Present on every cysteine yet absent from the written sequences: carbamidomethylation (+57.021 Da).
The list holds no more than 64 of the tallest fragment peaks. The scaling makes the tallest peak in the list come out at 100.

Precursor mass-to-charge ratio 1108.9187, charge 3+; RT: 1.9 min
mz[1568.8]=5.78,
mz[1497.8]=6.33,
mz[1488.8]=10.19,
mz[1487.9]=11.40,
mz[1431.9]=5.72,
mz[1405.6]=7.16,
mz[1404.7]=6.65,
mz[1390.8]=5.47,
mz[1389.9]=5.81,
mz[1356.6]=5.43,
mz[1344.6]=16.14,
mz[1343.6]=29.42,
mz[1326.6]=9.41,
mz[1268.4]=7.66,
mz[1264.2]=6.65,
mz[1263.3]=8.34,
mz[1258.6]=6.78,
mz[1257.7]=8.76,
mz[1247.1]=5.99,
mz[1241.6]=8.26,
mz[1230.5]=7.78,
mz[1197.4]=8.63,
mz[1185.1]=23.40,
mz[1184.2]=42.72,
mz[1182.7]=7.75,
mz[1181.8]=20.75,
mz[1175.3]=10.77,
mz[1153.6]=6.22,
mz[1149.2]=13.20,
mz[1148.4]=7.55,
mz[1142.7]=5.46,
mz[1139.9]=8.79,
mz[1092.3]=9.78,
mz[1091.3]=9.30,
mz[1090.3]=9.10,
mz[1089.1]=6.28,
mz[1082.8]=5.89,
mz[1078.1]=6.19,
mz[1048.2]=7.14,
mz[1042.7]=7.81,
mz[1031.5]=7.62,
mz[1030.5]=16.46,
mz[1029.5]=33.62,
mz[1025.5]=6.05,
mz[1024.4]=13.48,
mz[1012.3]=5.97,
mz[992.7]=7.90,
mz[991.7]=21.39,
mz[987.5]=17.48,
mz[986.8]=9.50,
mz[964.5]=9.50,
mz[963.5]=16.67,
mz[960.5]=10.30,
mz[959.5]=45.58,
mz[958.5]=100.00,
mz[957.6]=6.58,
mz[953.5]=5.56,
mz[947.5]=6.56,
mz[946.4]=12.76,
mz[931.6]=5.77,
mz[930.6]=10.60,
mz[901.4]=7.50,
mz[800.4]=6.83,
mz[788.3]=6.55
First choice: ASQNTLNAYGPLLPELLGGSADLAPSNLTIWK
ID confidence: probable
Modifications: none; Theoretical neutral mass: 3323.7402 Da; Measured neutral mass: 3323.734 Da
Assignments: [(800.4, "b8"), (946.4, "b9-NH3 or b19-H2O(2+)"), (958.5, "y8"), (959.5, "y8 M+1"), (963.5, "b9"), (964.5, "b9 M+1"), (991.7, "y19(2+)"), (1029.5, "y9"), (1030.5, "y9 M+1"), (1048.2, "y20(2+)"), (1092.3, "b22(2+)"), (1139.9, "b23-H2O(2+)"), (1142.7, "y10"), (1175.3, "b24-H2O(2+)"), (1181.8, "y23(2+)"), (1184.2, "b24(2+)"), (1230.5, "b12"), (1257.7, "y11"), (1258.6, "y11 M+1"), (1263.3, "y24(2+)"), (1326.6, "b13-NH3"), (1343.6, "b13"), (1344.6, "b13 M+1"), (1389.9, "b28(2+)"), (1487.9, "b30-H2O(2+)")]

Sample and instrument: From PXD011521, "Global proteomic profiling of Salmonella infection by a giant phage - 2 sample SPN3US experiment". Digestion of the proteins employed trypsin. The instrument was LTQ Orbitrap Velos. The fragment scans are low resolution (about ±0.5 m/z).